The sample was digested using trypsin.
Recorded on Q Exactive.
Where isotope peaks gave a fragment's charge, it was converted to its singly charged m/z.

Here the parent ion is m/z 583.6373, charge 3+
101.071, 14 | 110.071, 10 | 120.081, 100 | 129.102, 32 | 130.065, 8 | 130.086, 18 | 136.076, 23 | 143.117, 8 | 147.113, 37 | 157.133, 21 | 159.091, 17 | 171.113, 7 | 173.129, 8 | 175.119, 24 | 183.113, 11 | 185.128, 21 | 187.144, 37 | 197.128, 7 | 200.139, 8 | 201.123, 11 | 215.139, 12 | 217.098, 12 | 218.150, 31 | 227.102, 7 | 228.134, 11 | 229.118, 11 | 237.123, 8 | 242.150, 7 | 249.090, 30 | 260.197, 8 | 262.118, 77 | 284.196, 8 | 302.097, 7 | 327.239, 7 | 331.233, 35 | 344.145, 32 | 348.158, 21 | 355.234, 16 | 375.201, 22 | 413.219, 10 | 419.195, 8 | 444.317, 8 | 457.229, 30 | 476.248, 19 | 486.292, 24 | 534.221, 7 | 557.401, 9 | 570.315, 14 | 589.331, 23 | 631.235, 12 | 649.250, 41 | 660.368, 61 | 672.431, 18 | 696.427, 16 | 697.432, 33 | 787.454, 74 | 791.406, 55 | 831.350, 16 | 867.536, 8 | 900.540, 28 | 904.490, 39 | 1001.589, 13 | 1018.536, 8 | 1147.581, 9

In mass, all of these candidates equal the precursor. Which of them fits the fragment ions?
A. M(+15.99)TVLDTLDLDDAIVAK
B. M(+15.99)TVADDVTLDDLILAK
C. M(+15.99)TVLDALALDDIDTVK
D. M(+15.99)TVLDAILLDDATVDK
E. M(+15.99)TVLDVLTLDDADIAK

M(+15.99)TVADDVTLDDLILAK, labeled B. Counting the matched b and y ions gives 4 for A, 14 for B, 3 for C, 3 for D and 5 for E.

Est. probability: 99%
Fragment annotation:
129.102: y(1)-H2O
130.086: y(1)-NH3
147.113: y(1)
200.139: y(2)-H2O
201.123: y(2)-NH3
218.150: y(2)
249.090: b(2)
302.097: int(ADD)
331.233: y(3)
344.145: int(LDD)
348.158: b(3)
419.195: b(4)
444.317: y(4)
457.229: int(LDDL)
534.221: b(5)
557.401: y(5)
631.235: b(6)-H2O
649.250: b(6)
672.431: y(6)
787.454: y(7)
831.350: b(8)-H2O
900.540: y(8)
1001.589: y(9)